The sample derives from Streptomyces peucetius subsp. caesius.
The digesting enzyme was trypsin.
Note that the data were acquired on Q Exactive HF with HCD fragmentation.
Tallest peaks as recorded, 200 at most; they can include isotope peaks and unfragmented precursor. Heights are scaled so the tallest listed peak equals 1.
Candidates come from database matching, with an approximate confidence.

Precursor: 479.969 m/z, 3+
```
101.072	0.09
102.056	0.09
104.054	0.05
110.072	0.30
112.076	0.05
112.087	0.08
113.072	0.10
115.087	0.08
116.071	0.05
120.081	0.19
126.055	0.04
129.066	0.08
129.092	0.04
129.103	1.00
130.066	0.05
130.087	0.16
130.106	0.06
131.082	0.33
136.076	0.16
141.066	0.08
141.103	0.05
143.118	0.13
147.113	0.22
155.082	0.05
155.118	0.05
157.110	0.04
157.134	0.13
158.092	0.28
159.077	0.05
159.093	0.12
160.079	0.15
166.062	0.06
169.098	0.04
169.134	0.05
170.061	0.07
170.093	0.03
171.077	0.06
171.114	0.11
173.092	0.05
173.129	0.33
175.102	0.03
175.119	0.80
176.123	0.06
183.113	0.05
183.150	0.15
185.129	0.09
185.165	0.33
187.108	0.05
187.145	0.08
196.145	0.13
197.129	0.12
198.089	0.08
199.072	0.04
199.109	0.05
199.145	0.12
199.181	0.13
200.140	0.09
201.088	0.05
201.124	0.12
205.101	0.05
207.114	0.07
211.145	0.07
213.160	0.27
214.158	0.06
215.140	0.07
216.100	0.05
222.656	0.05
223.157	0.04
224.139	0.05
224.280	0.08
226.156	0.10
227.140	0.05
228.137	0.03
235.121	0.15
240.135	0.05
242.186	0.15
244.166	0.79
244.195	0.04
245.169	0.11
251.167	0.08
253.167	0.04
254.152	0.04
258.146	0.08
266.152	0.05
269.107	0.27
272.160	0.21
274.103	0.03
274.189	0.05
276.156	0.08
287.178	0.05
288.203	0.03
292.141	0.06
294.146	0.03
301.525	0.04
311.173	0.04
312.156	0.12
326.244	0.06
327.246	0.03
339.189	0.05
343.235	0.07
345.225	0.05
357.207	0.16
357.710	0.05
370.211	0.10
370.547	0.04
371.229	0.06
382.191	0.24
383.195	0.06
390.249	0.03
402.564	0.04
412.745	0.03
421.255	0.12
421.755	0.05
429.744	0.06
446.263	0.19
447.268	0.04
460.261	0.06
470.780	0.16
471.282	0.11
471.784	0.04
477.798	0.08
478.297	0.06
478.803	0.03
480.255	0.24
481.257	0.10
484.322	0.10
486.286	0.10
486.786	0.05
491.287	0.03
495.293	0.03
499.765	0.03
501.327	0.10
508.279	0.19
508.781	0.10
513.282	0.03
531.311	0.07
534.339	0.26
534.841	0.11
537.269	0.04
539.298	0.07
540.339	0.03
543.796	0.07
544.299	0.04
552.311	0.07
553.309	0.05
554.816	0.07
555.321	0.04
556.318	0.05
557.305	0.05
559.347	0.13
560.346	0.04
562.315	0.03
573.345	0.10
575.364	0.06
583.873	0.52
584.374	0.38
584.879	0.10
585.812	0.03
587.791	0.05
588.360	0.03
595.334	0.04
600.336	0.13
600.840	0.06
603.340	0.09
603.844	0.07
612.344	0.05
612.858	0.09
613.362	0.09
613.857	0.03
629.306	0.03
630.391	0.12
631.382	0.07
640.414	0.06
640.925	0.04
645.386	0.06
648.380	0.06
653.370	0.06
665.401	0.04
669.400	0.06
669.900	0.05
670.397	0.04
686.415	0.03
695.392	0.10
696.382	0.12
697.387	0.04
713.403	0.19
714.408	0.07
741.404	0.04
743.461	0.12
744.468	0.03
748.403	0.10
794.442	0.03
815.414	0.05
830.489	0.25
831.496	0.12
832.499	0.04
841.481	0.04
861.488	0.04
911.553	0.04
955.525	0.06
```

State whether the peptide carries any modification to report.
Yes. Modification list: carbamidomethylation on the N-terminus.

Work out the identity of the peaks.
- y1 +R, 175.119
- y4 +AVR, 501.327
- y4++, 251.167
- y6 +PD, 713.403
- y6++, 357.207
- y7++ +K, 421.255
- y8++ +L, 477.798
- y9++ +L, 534.339
- y10++ +V, 583.873
- y11++ +L, 640.414
- b1 +[+57.0215]-T, 159.077
- b2 +L, 272.160
- b3 +V, 371.229
- y1-H2O, 157.110
- y1-NH3, 158.092
- y6-H2O, 695.392
- y6-NH3, 696.382
- y7-NH3++, 412.745
- y10-NH3++, 575.364
- b2-H2O, 254.152
- a1, 131.082
- a2, 244.166
- a3, 343.235
- int LVL, 326.244
- int PDAV, 383.195
- int PDAVR, 539.298
- R-NH3 immonium, 112.087
- y1 isotope, 176.123
- a2 isotope, 245.169
- y6++ isotope, 357.710
- y7++ isotope, 421.755
- y8++ isotope, 478.297
- y8++ 2nd isotope, 478.803
- y9++ isotope, 534.841
- y10++ isotope, 584.374
- y10++ 2nd isotope, 584.879
- y6-NH3 isotope, 697.387
- y6 isotope, 714.408

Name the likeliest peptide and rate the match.
[+57.0215]-TLVLLKPDAVRR
Conf.: fairly high, 85%
Not ruled out: something else - very low, 15%

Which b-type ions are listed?
b1, b2 and b3.

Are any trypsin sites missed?
Missed cleavage count: 1; located after R11.

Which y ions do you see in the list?
y1, y4, y6, y7, y8, y9, y10 and y11.